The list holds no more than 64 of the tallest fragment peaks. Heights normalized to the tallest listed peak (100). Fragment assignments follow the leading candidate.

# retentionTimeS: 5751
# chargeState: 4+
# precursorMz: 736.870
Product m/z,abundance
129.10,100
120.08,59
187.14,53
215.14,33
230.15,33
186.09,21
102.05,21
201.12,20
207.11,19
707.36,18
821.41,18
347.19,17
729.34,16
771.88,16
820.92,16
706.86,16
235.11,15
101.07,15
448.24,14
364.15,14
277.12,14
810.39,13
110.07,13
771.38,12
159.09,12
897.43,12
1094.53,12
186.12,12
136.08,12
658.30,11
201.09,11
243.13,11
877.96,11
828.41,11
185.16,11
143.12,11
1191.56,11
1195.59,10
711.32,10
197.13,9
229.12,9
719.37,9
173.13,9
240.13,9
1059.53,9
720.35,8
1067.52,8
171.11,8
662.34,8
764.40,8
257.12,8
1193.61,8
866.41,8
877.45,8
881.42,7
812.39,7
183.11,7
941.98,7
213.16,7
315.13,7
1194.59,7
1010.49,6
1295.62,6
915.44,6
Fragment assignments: y3+ = 347.19; y4+ = 448.24; y14++ = 706.86; y15++ = 771.38; y16++ = 820.92; y17++ = 877.45; y18++ = 941.98; b2+ = 215.14; b6+ = 658.30; b7+ = 729.34; b8+ = 828.41; b9+ = 915.44; b11+ = 1191.56; y2-H2O+ = 201.09; y16-NH3++ = 812.39; b2-H2O+ = 197.13; b7-H2O+ = 711.32; b8-H2O+ = 810.39; b9-H2O+ = 897.43; a2+ = 187.14; internal-GQA = 257.12; internal-EGQ = 315.13; internal-SFE = 364.15; imm(Q) = 101.07; imm(E) = 102.05; imm(F) = 120.08; y14++ 13C = 707.36; y15++ 13C = 771.88; y16++ 13C = 821.41; y17++ 13C = 877.96
Peptide candidates: {"TLEEGQAVSFEIVEGNRGPQAANVTKEA": "90%"}
Formula: C125H202N36O46; Calculated mass: 2943.4574 Da; Matched intensity: 51%; Cleavages seen: 12 of 27; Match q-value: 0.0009; Protein match: Cold shock protein CspB (cspB, P32081); Location: 40-67; Organism: Bacillus subtilis

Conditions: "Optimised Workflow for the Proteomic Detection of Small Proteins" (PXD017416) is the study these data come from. Sample: Bacillus subtilis subsp. subtilis str. 168. Recorded for this sample: strain: 168 trp+; material: cells (intracellular proteins); extract: Lys-C digest; method: Q Exactive, HCD. Fragmentation by HCD.